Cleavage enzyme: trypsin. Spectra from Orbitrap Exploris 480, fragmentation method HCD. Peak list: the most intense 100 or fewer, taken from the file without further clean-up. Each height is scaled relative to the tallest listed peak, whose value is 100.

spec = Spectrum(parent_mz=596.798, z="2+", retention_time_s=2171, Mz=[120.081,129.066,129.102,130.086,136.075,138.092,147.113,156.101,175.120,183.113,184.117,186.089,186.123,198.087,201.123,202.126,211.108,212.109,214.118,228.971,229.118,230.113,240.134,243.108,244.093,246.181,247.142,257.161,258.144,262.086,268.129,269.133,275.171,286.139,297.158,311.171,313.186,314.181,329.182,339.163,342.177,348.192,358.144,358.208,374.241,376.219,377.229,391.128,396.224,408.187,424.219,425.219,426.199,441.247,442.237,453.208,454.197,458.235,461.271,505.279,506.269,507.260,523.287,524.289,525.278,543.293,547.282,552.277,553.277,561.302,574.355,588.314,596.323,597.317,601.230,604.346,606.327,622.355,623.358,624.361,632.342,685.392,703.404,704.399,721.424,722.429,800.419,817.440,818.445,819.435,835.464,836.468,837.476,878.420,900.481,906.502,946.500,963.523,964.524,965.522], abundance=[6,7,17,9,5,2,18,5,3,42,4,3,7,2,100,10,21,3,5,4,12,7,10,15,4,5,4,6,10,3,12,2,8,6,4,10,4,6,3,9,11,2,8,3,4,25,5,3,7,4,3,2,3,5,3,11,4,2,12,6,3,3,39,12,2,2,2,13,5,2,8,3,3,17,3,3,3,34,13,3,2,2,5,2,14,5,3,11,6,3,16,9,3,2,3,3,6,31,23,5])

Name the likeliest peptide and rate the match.
EVM(ox)NEISGAVK (secure, 99%)

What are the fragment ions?
129.102  y1-H2O
130.086  y1-NH3
147.113  y1
201.123  a2
202.126  a2 isotope
211.108  b2-H2O
212.109  b2-H2O isotope
229.118  b2
240.134  internal ISG-H2O
246.181  y2
258.144  internal ISG
329.182  internal ISGA
358.144  b3-H2O
374.241  y4
391.128  internal M(ox)NE
426.199  b4-CH4SO
461.271  y5
574.355  y6
601.230  b5-H2O
685.392  y7-H2O
703.404  y7
800.419  y8-NH3
817.440  y8
818.445  y8 isotope
900.481  y9-CH4SO

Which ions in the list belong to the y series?
y1, y2, y4, y5, y6, y7 and y8.

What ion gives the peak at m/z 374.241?
At m/z 374.241 the ion is y4, which denotes the last 4 residues (GAVK), charge 1+.

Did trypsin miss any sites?
None.

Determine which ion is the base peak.
m/z 201.123 corresponds to a2, i.e. the first 2 residues (EV), charge 1+, minus CO.